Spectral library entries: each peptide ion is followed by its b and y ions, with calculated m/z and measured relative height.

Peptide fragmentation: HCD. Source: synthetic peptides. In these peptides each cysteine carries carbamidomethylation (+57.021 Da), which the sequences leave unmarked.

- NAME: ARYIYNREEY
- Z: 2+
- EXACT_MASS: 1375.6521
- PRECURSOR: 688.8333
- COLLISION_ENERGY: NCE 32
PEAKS
1149.521/1000 <y8> | 986.458/777 <y7> | 873.374/932 <y6> | 781.399/313 <b6> | 710.310/440 <y5> | 667.356/440 <b5> | 653.315/156 <y9(2+)> | 598.296/762 <b9(2+)> | 596.267/98 <y4> | 533.775/276 <b8(2+)> |
504.293/375 <b4> | 469.254/485 <b7(2+)> | 391.209/113 <b3> | 391.203/113 <b6(2+)> | 228.146/430 <b2> | 182.081/387 <y1>
$$$$

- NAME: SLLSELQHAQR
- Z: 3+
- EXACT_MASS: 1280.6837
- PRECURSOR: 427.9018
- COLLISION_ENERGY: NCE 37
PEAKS
968.491/250 <y8> | 881.459/159 <y7> | 752.416/415 <y6> | 639.332/611 <y5> | 554.293/9 <b10(2+)> | 541.291/26 <y9(2+)> | 511.274/1000 <y4> | 484.749/182 <y8(2+)> | 441.233/53 <y7(2+)> | 376.712/139 <y6(2+)> |
374.215/598 <y3> | 320.170/27 <y5(2+)> | 303.178/202 <y2> | 256.140/218 <y4(2+)> | 201.123/522 <b2> | 175.119/433 <y1>
$$$$

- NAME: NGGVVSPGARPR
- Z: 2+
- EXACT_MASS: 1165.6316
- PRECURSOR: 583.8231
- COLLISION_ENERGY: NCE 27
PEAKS
895.474/326 <b10> | 839.485/779 <y8> | 740.416/952 <y7> | 653.384/1000 <y6> | 526.802/195 <y11(2+)> | 514.262/173 <b6> | 498.291/180 <y10(2+)> | 469.780/126 <y9(2+)> | 427.230/200 <b5> | 420.246/219 <y8(2+)> |
370.712/308 <y7(2+)> | 328.162/930 <b4> | 327.196/284 <y6(2+)> | 272.172/431 <y2> | 229.093/991 <b3> | 172.072/150 <b2>
$$$$

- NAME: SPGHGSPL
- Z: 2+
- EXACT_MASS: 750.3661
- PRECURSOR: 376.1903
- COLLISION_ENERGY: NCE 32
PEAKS
664.341/34 <y7> | 567.289/48 <y6> | 523.226/663 <b6> | 436.194/525 <b5> | 379.172/82 <b4> | 332.674/72 <y7(2+)> | 316.187/30 <y3> | 310.643/96 <b7(2+)> | 262.117/78 <b6(2+)> | 229.155/1000 <y2> |
218.601/91 <b5(2+)> | 185.092/113 <b2> | 132.102/91 <y1>
$$$$

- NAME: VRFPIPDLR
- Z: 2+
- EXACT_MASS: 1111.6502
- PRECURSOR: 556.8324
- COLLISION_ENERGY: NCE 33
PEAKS
938.546/16 <b8> | 857.488/83 <y7> | 825.462/792 <b7> | 710.420/85 <y6> | 613.382/60 <b5> | 507.298/5 <y8(2+)> | 500.298/32 <b4> | 500.283/32 <y4> | 429.248/10 <y7(2+)> | 403.245/29 <b3> |
355.721/5 <b6(2+)> | 355.713/5 <y6(2+)> | 288.203/1000 <y2> | 256.177/53 <b2> | 175.119/86 <y1>
$$$$